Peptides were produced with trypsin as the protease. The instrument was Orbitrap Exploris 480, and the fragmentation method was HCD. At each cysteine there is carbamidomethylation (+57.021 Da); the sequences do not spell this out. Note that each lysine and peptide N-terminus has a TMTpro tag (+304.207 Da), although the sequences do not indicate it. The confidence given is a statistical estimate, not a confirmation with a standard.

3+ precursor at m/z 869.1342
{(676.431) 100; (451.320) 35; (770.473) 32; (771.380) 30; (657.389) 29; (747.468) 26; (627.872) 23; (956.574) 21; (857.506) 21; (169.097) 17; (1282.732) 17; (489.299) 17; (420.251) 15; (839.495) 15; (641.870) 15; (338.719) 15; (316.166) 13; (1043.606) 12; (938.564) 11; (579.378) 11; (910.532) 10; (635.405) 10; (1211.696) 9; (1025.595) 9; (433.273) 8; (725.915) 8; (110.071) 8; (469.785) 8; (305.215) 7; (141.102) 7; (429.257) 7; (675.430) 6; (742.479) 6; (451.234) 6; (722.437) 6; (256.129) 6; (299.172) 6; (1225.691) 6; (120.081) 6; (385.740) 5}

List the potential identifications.
1. PSPAISVSVS[+79.9663]APAFYAPQK (confidence 0.90)
2. PSPAISVS[+79.9663]VSAPAFYAPQK (confidence 0.05)
The peaks do not settle the modification site.

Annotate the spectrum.
676.431 y3, 451.320 y1, 770.473 b5, 657.389 b4, 747.468 y4, 956.574 b7, 857.506 b6, 169.097 int(PA), 1282.732 b11-H3PO4, 489.299 b2, 839.495 b6-H2O, 338.719 y3(2+), 316.166 int(PAF), 1043.606 b8, 938.564 b7-H2O, 579.378 y2, 910.532 y5, 1211.696 b10-H3PO4, 1025.595 b8-H2O, 305.215 tag ion, 141.102 int(PA-CO), 742.479 a5, 256.129 int(SPA), 1225.691 y8, 120.081 imm. F

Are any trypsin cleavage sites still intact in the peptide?
No missed sites.

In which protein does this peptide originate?
Zyxin (ZYX, Q15942), residues 6 to 24.

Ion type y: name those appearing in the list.
y1, y2, y3, y4, y5 and y8.